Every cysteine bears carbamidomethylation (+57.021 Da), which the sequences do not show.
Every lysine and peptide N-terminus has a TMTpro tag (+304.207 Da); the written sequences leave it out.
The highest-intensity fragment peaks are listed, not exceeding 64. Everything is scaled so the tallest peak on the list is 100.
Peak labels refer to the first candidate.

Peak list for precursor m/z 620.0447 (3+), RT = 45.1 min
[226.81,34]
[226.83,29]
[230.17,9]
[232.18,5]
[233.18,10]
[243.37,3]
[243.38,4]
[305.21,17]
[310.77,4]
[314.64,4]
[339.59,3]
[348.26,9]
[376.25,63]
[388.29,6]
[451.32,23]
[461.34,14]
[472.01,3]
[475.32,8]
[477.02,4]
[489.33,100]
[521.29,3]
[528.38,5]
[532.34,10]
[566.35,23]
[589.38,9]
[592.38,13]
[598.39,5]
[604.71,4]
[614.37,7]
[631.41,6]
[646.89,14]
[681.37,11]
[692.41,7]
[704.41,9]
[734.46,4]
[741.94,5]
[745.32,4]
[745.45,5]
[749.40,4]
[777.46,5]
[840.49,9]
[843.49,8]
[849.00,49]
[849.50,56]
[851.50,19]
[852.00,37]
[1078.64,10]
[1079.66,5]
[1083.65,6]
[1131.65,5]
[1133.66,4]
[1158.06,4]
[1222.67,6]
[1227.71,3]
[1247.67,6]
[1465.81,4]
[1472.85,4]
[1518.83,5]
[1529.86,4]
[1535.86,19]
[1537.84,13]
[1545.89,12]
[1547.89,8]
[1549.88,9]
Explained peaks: [(305.21, "whole tag"), (348.26, "a1"), (376.25, "b1"), (451.32, "y1"), (475.32, "b2"), (532.34, "b3"), (566.35, "y2"), (589.38, "b6++"), (614.37, "y5++"), (631.41, "b4"), (646.89, "b7++"), (681.37, "y3"), (692.41, "y7++"), (704.41, "b8++"), (741.94, "y8++"), (745.45, "b5"), (1227.71, "y5")]
First choice: AVGVNKN[+0.9840]DK (confidence 99%)
Calculated monoisotopic mass: 1857.1141 Da | Protein: DegT/DnrJ/EryC1/StrS family protein (Bd2251, Q6MKX5)

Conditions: Proteins were digested with trypsin. Instrument used: Orbitrap Fusion Lumos.